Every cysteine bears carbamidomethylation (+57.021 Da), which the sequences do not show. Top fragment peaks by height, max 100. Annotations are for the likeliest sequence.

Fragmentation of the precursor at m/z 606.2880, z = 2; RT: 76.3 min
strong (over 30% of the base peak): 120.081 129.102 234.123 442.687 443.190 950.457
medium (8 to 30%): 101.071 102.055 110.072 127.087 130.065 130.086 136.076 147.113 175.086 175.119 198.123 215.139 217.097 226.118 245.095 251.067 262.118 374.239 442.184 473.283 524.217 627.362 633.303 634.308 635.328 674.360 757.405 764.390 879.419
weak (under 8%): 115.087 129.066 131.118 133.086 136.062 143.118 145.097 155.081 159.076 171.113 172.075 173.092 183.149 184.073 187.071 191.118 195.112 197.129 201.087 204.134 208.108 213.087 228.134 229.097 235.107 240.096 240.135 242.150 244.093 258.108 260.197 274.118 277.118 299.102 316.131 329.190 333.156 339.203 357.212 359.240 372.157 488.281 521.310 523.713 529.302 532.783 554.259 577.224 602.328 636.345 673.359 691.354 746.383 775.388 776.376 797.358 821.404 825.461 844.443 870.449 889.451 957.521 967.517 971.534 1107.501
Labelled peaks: 147.113: y1, 260.197: y2, 374.239: y3, 521.310: y4, 764.390: y6, 879.419: y7, 950.457: y8, 262.118: b2, 333.156: b3, 577.224: b5, 129.102: y1-H2O, 130.086: y1-NH3, 357.212: y3-NH3, 746.383: y6-H2O, 316.131: b3-NH3, 234.123: a2, 102.055: immonium E, 120.081: immonium F
Ranking:
  NFADENFNLK [confident, 99%]
Elemental formula: C54H78N14O18
Theoretical neutral mass: 1210.5619 Da
Precursor mass error: -0.3 ppm
Intensity explained: 36%
Bonds covered: 8 of 9
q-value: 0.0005
Protein match: Peptidyl-prolyl cis-trans isomerase (D9Q98_001152, A0A9D4TZN4)
Protein positions: 148-157
Protein's organism: Chlorella vulgaris
Observed mass: 1210.561 Da
Order not fixed by the main ion series: N1-F2

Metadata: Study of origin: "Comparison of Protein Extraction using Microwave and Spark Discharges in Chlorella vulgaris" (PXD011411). This sample is of Chlorella vulgaris origin. Recorded for this sample: material: whole cells; treatment: spark discharge; extract: pellet; time: directly processed. Protease used: trypsin. Acquisition details: instrument Q Exactive, fragmentation HCD.